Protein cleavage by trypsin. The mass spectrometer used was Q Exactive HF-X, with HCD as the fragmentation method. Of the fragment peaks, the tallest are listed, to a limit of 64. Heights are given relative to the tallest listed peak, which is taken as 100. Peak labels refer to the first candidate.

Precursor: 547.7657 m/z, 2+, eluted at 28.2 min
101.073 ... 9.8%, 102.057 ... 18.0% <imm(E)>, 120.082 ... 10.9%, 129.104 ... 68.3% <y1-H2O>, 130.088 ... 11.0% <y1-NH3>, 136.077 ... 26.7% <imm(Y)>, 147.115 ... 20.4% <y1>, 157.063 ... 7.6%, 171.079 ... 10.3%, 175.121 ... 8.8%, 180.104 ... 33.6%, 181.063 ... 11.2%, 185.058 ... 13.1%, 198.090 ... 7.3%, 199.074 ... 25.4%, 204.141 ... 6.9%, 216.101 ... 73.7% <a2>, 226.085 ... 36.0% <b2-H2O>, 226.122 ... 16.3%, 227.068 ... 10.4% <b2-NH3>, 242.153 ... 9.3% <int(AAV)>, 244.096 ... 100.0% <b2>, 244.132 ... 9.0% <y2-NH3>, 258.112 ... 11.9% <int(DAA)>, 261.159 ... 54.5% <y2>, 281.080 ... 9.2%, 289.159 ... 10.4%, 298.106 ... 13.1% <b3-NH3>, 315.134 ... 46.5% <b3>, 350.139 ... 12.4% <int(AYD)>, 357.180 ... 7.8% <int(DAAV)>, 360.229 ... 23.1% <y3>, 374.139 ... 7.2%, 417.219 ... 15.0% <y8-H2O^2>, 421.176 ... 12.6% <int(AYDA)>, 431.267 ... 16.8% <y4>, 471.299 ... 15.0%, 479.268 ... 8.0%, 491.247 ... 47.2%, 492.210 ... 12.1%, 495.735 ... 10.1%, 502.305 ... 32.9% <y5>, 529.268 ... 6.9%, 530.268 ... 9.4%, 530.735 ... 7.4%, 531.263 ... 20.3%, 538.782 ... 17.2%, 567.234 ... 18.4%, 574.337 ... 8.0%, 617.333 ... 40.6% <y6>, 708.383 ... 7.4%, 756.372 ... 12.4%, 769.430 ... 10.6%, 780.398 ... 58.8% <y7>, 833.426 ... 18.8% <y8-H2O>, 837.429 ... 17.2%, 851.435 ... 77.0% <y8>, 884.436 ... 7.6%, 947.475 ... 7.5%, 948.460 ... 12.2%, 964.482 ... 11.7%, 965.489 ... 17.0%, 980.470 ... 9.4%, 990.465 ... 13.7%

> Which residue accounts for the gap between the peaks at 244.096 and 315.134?
Taking the difference yields 71.038, in agreement with alanine (A), residue mass 71.037.

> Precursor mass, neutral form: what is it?
1093.517 Da, from (m/z − 1.00728) × 2.

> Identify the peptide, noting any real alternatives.
NEAYDAAVNK, near certain, 99%